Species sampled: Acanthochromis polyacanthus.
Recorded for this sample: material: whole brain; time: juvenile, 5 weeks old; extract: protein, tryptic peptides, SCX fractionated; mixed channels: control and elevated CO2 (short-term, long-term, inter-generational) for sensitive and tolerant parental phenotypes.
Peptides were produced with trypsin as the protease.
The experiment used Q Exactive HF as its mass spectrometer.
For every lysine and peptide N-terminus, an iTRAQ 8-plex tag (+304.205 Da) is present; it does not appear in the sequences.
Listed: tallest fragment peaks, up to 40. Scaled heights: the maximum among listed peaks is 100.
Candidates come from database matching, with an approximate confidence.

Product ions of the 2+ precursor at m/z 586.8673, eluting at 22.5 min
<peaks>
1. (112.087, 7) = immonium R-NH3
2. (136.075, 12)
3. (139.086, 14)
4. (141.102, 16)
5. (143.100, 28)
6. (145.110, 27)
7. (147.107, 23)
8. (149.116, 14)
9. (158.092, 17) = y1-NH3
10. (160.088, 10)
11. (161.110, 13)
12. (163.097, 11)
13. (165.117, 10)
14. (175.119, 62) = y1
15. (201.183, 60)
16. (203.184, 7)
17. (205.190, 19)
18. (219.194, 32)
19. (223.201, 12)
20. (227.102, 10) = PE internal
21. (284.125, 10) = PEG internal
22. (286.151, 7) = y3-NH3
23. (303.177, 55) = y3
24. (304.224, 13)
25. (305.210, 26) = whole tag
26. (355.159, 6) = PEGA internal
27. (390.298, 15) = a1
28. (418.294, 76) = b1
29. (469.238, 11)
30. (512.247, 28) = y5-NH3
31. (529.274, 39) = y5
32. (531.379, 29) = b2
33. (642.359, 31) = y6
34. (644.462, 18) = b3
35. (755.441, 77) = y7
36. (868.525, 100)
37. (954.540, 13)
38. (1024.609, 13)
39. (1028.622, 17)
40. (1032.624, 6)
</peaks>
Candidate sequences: {"IILPEGAR": "very high"}
Elemental formula: C46[13C]7H93N14[15N]O14
Theoretical neutral mass: 1171.7232 Da
Mass error: -2.7 ppm
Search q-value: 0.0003
Protein: Dolichyl-diphosphooligosaccharide--protein glycosyltransferase subunit 1 (A0A3Q1ECQ9)
Organism: Acanthochromis polyacanthus
Residues the ladder does not order: P4-E5, G6-A7